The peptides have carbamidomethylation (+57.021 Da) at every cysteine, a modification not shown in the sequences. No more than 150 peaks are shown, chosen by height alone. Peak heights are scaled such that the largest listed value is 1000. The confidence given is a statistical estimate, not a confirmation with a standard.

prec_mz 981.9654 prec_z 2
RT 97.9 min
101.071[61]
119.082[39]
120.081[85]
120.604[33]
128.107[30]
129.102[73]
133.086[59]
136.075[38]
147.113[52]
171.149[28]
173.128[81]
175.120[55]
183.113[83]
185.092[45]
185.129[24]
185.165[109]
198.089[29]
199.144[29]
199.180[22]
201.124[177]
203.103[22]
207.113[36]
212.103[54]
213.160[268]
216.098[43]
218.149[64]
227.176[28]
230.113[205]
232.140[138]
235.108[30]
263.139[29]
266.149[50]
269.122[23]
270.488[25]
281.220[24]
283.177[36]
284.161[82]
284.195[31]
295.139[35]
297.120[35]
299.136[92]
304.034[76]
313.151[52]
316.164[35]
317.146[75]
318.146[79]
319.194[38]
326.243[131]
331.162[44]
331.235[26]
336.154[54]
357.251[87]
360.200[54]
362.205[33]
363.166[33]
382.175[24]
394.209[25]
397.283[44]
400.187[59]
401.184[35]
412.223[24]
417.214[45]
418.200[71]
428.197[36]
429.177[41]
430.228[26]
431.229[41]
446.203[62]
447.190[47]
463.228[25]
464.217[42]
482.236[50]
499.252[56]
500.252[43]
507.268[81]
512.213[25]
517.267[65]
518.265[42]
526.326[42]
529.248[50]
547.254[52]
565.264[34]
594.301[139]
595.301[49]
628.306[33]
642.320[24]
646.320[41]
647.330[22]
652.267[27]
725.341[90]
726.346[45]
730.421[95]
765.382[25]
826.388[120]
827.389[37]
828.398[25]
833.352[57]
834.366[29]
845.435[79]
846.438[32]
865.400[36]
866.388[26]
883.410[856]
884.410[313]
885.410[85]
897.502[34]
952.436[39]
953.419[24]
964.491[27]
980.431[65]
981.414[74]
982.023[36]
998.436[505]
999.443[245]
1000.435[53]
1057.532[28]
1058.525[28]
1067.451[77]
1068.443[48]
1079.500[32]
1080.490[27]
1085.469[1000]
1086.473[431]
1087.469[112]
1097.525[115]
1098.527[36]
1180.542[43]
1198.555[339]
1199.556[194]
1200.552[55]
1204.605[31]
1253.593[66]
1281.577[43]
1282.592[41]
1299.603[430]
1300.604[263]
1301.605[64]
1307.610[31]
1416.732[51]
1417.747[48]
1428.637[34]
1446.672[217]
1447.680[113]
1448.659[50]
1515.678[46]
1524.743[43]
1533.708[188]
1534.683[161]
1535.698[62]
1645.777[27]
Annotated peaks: imm(Q) 101.071, imm(F) 120.081, a2 173.128, y1 175.120, b2-H2O 183.113, int. TT-H2O 185.092, int. QS-H2O 198.089, b2 201.124, int. TT 203.103, int. SF-CO 207.113, int. TQ-H2O 212.103, int. QS 216.098, int. TQ 230.113, y2 232.140, int. SF 235.108, b3-H2O 284.161, int. TQS-H2O 299.136, int. TTQ-H2O 313.151, int. TQS 317.146, int. SFT-H2O 318.146, int. TTQ 331.162, int. SFT 336.154, y3 360.200, int. FTL 362.205, int. QSF 363.166, b4-H2O 412.223, b4 430.228, int. TQSF 464.217, b5-H2O 499.252, y4 507.268, b5 517.267, y5 594.301, y5 13C 595.301, b6-H2O 646.320, y6 725.341, y6 13C 726.346, b7 765.382, y7 826.388, y7 13C 827.389, y7 13C2 828.398, y8-H2O 865.400, y8-NH3 866.388, y8 883.410, y8 13C 884.410, y8 13C2 885.410, y9 998.436, y9 13C 999.443, y10-H2O 1067.451, y10 1085.469, y10 13C 1086.473, y10 13C2 1087.469, y11-H2O 1180.542, y11 1198.555, y11 13C 1199.556, y11 13C2 1200.552, y12 1299.603, y12 13C 1300.604, y12 13C2 1301.605, y13 1446.672, y13 13C 1447.680, y14 1533.708
Putative peptide: VTTQSFTLSN(deam)GTMSFQGR
Conf.: 99%
Precursor error: +0.5 ppm
Backbone bonds with an ion: 15 of 17
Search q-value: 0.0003
Protein's organism: Helicobacter cinaedi

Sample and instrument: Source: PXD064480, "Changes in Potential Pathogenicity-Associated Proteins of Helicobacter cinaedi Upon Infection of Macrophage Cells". Sample species: Helicobacter cinaedi CCUG 18818 = ATCC BAA-847. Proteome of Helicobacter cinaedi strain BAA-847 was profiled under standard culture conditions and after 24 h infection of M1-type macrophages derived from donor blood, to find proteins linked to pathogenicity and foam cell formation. Sample details: strain: ATCC BAA-847. Enzyme: trypsin. Instrument for these spectra: Q Exactive HF.